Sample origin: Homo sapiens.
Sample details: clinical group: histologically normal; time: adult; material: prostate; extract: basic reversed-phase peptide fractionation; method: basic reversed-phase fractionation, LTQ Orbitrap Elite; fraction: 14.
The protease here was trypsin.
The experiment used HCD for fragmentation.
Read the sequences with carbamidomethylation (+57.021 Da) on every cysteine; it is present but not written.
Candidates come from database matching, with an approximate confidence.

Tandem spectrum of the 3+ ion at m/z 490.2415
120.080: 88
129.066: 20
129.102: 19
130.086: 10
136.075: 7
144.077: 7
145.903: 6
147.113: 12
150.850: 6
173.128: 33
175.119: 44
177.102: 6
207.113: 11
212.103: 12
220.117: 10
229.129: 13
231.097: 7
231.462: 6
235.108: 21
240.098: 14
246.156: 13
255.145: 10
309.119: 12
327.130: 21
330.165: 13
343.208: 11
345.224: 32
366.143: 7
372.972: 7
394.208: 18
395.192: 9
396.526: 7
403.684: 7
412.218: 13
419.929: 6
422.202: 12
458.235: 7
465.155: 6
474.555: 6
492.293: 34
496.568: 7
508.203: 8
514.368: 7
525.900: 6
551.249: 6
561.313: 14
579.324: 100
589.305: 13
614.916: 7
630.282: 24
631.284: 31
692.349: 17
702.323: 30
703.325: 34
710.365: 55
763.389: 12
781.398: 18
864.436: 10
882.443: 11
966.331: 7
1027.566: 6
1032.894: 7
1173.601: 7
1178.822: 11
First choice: Q[Deamidated]QSLETAMSFVAR
Confidence: low
Other candidates: QQ[Deamidated]SLETAMSFVAR [very low]
The peaks do not settle the modification site.
Protein match: Collagen alpha-3(VI) chain (COL6A3, P12111)
Location: 2484-2496
Protein's organism: Homo sapiens
Fragment matches, assuming the first:
m/z 120.080: imm F
m/z 175.119: y1
m/z 207.113: internal SF-CO
m/z 229.129: y2-NH3
m/z 231.097: internal ET
m/z 235.108: internal SF
m/z 240.098: b2-H2O
m/z 246.156: y2
m/z 327.130: b3-H2O
m/z 330.165: internal SLE
m/z 345.224: y3
m/z 492.293: y4
m/z 561.313: y5-H2O
m/z 579.324: y5
m/z 692.349: y6-H2O
m/z 710.365: y6
m/z 763.389: y7-H2O
m/z 781.398: y7
m/z 864.436: y8-H2O
m/z 882.443: y8